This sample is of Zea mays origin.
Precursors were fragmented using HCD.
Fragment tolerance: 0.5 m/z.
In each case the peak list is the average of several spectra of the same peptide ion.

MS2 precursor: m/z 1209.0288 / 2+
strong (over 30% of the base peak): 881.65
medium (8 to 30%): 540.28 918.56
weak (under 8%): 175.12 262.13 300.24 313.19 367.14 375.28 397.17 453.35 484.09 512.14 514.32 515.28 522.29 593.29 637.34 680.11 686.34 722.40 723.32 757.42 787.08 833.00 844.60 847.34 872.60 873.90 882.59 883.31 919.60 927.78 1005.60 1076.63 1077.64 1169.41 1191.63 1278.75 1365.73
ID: S[+79.9663]SSSVGAPPSDSSDASPVEAFLSR (long shot, 30%) / SSSS[+79.9663]VGAPPSDSSDASPVEAFLSR (long shot, 30%) / SSS[+79.9663]SVGAPPSDSSDASPVEAFLSR (long shot, 20%) / SS[+79.9663]SSVGAPPSDSSDASPVEAFLSR (long shot, 15%)
Peak annotations (first sequence): 175.12 is y_1, 262.13 is y_2, 375.28 is y_3, 522.29 is y_4, 593.29 is y_5, 722.40 is y_6, 918.56 is y_8, 1005.60 is y_9, 1076.63 is y_10, 1191.63 is y_11, 1365.73 is y_13, 833.00 is y_16++, 881.65 is y_17++, 872.60 is y_17-H2O++, 723.32 is y_6 isotope, 919.60 is y_8 isotope, 1077.64 is y_10 isotope